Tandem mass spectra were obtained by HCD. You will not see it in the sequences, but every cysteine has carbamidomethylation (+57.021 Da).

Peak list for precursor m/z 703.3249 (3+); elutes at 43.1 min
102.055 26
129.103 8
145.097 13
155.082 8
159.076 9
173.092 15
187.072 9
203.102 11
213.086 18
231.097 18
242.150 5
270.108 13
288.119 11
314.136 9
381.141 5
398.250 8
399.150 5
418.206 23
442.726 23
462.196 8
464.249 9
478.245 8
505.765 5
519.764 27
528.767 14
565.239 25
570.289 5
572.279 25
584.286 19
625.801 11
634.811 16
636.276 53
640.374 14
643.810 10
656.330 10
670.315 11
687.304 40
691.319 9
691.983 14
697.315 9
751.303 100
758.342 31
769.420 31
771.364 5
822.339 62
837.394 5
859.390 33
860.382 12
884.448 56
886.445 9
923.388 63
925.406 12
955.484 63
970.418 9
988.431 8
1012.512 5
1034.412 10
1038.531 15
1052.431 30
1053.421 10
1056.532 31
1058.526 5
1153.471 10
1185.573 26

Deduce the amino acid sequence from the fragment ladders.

The 3+ precursor at m/z 703.3249 corresponds to a neutral mass of 2106.953 Da.

The y ladder begins at 19.018 (water plus a proton) and is read from the C-terminus:
y ion 418.206: +399.188 = residues left unassigned
y ion 565.239: +147.033 = M(+15.99)
y ion 636.276: +71.037 = A
y ion 751.303: +115.027 = D
y ion 822.339: +71.036 = A
y ion 923.388: +101.049 = T
y ion 1052.431: +129.043 = E
y ion 1153.471: +101.040 = T
The gap from the last y ion to the whole peptide (MH+) is 954.49, which corresponds to residues left unassigned

b ladder, read from the N-terminal end, beginning with a proton (1.007):
b2 242.150: +241.143 = perhaps L/I + Q (order unknown)
b3 398.250: +156.100 = R
b5 640.374: +242.124 = perhaps E + L/I, or K + N (order unknown)
b6 769.420: +129.046 = E
b7 884.448: +115.028 = D
b8 955.484: +71.036 = A
b9 1056.532: +101.048 = T
b10 1185.573: +129.041 = E

Sequence with mass gaps: [gap 241.143]R[gap 242.124]EDATETADAM(+15.99)[gap 399.188].

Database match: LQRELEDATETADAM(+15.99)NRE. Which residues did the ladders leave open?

The gap of 241.143 is LQ, calculated 241.143.
The gap of 242.124 is EL, calculated 242.127.
The gap of 399.188 is NRE, calculated 399.187.
Its calculated mass is 2106.949 Da, and the precursor gives 2106.953.

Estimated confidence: high
Fragment annotation:
ion	m/z
imm(E)	102.06
AT-28 internal	145.10
AT-18 internal	155.08
DA-28 internal	159.08
AT internal	173.09
DA internal	187.07
TE-28 internal	203.10
TE-18 internal	213.09
TE internal	231.10
b2	242.15
DAT-18 internal	270.11
DAT internal	288.12
b3	398.25
y3	418.21
b7^2	442.73
y8^2	462.20
b8^2	478.25
b9-18^2	519.76
b9^2	528.77
y4	565.24
y5-64	572.28
b10-18^2	584.29
b11-18^2	634.81
y5	636.28
b5	640.37
b11^2	643.81
y6-64	687.30
precursor-18^3	697.32
y6	751.30
y7-64	758.34
b6	769.42
y7	822.34
y8-64	859.39
b7	884.45
y8	923.39
b8	955.48
y9-64	988.43
y9-18	1034.41
y9	1052.43
b9	1056.53
y10	1153.47
b10	1185.57